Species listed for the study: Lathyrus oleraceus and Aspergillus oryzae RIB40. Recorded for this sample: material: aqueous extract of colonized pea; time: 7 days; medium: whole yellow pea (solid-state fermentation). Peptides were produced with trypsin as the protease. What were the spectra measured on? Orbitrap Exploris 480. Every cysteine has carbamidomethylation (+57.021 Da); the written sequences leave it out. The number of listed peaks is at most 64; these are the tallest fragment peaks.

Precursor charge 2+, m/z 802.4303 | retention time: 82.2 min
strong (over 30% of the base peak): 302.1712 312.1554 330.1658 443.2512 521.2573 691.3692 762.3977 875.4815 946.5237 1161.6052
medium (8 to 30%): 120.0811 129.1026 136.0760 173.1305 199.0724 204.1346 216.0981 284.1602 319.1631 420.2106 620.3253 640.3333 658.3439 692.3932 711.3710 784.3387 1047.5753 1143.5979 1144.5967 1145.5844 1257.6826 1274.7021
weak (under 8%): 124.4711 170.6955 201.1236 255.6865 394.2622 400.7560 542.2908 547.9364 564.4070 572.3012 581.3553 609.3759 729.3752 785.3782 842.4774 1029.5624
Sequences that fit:
  [Acetyl]-SSLLNTALAAVTTDGK: secure
Modifications: acetylation on the N-terminus
Explained intensity: 87%
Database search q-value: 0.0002
Taxon: Aspergillus oryzae
Observed mass: 1602.846 Da
Peak identities: 330.1658 [b(3)+], 1161.6052 [y(12)+], 312.1554 [b(3)-H2O+], 946.5237 [y(10)+], 762.3977 [y(8)+], 875.4815 [y(9)+], 521.2573 [y(5)+], 443.2512 [b(4)+], 302.1712 [a(3)+], 691.3692 [y(7)+], 711.3710 [b(7)-H2O+], 1047.5753 [y(11)+], 620.3253 [y(6)+], 1274.7021 [y(13)+], 1144.5967 [y(12)-NH3+], 658.3439 [b(6)+], 640.3333 [b(6)-H2O+], 1143.5979 [y(12)-H2O+], 420.2106 [y(4)+], 199.0724 [b(2)-H2O+], 129.1026 [y(1)-H2O+], 204.1346 [y(2)+], 319.1631 [y(3)+], 1257.6826 [y(13)-NH3+], 216.0981 [internal-NT], 173.1305 [internal-SL-CO], 729.3752 [b(7)+], 842.4774 [b(8)+], 201.1236 [internal-SL], 572.3012 [y(12)-H2O++], 1029.5624 [y(11)-H2O+]